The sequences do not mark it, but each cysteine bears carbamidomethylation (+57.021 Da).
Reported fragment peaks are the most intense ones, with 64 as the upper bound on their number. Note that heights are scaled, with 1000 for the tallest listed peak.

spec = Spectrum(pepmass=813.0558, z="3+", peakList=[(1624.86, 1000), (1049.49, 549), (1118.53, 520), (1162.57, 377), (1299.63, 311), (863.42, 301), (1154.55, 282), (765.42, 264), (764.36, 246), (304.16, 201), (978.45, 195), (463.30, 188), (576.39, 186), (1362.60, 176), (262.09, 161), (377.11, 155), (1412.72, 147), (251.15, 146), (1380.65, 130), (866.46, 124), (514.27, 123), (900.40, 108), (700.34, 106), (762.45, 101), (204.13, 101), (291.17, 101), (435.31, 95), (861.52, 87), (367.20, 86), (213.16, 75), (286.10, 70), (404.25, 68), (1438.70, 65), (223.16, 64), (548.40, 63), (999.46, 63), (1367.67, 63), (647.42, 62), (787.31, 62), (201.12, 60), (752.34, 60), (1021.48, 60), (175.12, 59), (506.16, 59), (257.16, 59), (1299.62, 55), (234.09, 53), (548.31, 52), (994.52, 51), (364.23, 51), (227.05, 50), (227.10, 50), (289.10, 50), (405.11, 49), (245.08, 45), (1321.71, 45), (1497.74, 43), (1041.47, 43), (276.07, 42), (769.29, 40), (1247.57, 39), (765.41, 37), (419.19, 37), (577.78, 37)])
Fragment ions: y2 +GK = 204.13; y3 +S = 291.17; y4 +L = 404.25; y7 +PTY = 765.41; y8 +T = 866.46; y9 +Q = 994.52; y10 +C = 1154.55; y10++ = 577.78; y13 +GGV = 1367.67; y14 +A = 1438.70; b8 = 787.31; b9 +L = 900.40; b10 +V = 999.46; a2 = 201.12
Sequence: EVADEGDALVAGGVCQTPTYLSGK - 90%
Bonds covered: 11 of 23
Taxon: Nematostella vectensis
Precursor neutral mass: 2436.146 Da
Order taken from the database: E1-A8, G12-V14, P18-Y20, G23-K24

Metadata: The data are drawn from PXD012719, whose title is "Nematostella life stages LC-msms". Sample from Nematostella vectensis. The proteins were cleaved with trypsin. Measured on Q Exactive. Peaks come from MaxQuant's processed lists, in which most multiply charged fragments are given as 1+.